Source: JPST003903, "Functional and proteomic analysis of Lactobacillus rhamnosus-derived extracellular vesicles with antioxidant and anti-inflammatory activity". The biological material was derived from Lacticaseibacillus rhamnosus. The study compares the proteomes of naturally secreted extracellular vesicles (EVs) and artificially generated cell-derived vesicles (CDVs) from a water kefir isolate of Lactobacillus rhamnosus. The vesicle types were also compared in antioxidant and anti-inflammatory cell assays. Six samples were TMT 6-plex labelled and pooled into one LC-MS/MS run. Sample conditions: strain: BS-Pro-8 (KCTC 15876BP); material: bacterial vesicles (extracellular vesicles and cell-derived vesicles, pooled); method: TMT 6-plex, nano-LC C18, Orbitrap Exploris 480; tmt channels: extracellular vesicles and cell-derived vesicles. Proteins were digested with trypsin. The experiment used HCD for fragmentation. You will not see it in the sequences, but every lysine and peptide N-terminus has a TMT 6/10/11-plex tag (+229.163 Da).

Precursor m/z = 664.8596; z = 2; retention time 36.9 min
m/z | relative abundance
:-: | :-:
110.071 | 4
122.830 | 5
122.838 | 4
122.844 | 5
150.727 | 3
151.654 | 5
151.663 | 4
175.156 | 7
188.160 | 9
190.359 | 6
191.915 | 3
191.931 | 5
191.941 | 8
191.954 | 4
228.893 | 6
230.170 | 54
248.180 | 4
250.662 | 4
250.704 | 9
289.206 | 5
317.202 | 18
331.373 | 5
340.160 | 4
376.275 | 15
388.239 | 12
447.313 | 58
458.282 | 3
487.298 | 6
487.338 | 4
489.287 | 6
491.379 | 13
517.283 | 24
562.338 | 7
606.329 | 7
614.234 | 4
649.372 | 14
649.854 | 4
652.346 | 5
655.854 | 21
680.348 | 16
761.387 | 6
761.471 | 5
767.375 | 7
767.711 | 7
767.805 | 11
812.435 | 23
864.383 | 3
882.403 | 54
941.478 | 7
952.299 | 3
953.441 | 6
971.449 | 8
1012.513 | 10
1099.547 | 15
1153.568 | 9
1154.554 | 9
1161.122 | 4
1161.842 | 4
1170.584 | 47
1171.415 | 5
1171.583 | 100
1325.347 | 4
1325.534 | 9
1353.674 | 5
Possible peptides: {"SAEYSDAK": 0.99}
Mods: only the fixed ones
Formula: C52[13C]8H95N11[15N]2O20
Mass error: +1.6 ppm
Share of listed intensity explained: 47%
Bond coverage: 7 of 7
Cleavage: one end was not made by the enzyme
Order taken from the database: none
Peak identities:
- y2, 447.313
- b6, 882.403
- cleaved tag, 230.170
- b3, 517.283
- y5, 812.435
- precursor-H2O²⁺, 655.854
- b1, 317.202
- b4, 680.348
- y1, 376.275
- y4, 649.372
- b2, 388.239
- y7, 1012.513
- b5, 767.375
- y6, 941.478
- y3, 562.338
- a3, 489.287
- b7, 953.441
- a4, 652.346
- a1, 289.206